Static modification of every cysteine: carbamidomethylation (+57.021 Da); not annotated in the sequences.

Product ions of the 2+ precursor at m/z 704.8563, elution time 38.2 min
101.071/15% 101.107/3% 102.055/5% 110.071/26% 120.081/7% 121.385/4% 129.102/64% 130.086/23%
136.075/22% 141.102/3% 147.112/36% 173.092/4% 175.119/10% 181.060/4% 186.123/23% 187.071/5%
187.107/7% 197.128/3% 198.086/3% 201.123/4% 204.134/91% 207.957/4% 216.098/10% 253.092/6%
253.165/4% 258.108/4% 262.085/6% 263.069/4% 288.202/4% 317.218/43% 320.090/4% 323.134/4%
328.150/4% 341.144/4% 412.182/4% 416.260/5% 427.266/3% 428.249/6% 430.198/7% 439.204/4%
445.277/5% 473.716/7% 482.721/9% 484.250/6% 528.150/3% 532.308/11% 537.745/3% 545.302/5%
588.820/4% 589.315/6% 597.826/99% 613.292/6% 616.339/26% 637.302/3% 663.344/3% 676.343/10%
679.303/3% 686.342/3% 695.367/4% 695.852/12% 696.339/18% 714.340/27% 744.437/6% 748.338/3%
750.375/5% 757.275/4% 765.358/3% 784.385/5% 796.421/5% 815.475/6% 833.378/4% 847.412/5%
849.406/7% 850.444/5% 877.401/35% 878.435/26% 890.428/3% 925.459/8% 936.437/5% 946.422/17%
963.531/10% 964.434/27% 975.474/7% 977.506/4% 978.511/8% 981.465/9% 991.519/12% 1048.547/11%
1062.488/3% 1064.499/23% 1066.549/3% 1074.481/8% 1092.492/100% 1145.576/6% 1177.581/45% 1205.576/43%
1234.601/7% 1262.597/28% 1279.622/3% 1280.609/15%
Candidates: {"[+27.9949]-ADLRETYSQLGK": "85%"}
Formula: C60H97N17O22; Monoisotopic mass: 1407.6994 Da; Explained intensity: 74%; Backbone bonds with an ion: 10 of 11; Protein match: Myosin regulatory light chain 2, atrial isoform (MYL7, Q01449); Species: Homo sapiens; Neutral mass: 1407.698 Da
Identified fragments: y1 +K (147.11) | y2 +G (204.13) | y3 +L (317.22) | y4 +Q (445.28) | y5 +S (532.31) | y6 +Y (695.37) | y7 +T (796.42) | y8 +E (925.46) | y10++ +LR (597.83) | b3 +[+27.9949]-ADL (328.15) | b4 +R (484.25) | b5 +E (613.29) | b6 +T (714.34) | b7 +Y (877.40) | b7++ (439.20) | b8 +S (964.43) | b8++ (482.72) | b9 +Q (1092.49) | b10 +L (1205.58) | b11 +G (1262.60) | y1-H2O (129.10) | y1-NH3 (130.09) | y2-H2O (186.12) | y2-NH3 (187.11) | y4-H2O (427.27) | y4-NH3 (428.25) | y10-H2O++ (588.82) | y10-NH3++ (589.32) | b7-H2O++ (430.20) | b8-H2O (946.42) | b8-H2O++ (473.72) | b9-H2O (1074.48) | b9-H2O++ (537.75) | a2 (187.07) | a6 (686.34) | a7 (849.41) | a8 (936.44) | a9 (1064.50) | a10 (1177.58) | a11 (1234.60) | parent-H2O++ (695.85) | parent-NH3++ (696.34) | internal SQ-H2O (198.09) | internal SQ (216.10) | Q immonium (101.07) | K immonium (101.11) | E immonium (102.06) | Y immonium (136.08)

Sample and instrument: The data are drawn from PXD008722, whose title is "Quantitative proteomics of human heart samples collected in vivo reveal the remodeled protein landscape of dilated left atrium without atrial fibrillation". Source species: Homo sapiens. Sample details: material: right atrium biopsy; clinical group: mitral valve regurgitation; fraction: 12. The digesting enzyme was trypsin. Peptides were fragmented with HCD and the spectra were recorded on Q Exactive.